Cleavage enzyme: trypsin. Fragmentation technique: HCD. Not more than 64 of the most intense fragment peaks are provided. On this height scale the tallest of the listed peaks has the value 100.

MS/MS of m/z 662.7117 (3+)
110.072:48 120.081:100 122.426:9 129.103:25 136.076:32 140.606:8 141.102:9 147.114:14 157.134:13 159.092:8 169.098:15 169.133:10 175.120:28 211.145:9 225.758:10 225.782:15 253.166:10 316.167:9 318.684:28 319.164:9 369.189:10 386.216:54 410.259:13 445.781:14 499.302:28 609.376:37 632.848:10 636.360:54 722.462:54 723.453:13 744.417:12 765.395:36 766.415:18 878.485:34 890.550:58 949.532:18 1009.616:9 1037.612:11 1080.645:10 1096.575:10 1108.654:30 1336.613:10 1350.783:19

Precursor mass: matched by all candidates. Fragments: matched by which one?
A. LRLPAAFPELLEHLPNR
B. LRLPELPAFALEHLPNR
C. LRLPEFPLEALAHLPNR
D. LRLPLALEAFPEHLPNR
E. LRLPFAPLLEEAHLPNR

The answer is LRLPELPAFALEHLPNR, option B.

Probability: 99%
Peak identities:
mz,ion
110.072,imm H
120.081,imm F
141.102,internal PA-CO
169.098,internal PA
175.120,y1
211.145,internal LP
253.166,b2-NH3
316.167,internal PAF
318.684,y5++
369.189,y3-NH3
386.216,y3
410.259,b7++
445.781,b8++
499.302,y4
609.376,b5
632.848,y11++
636.360,y5
722.462,b6
744.417,b13++
765.395,y6
878.485,y7
890.550,b8
949.532,y8
1009.616,a9
1037.612,b9
1096.575,y9
1108.654,b10
1350.783,b12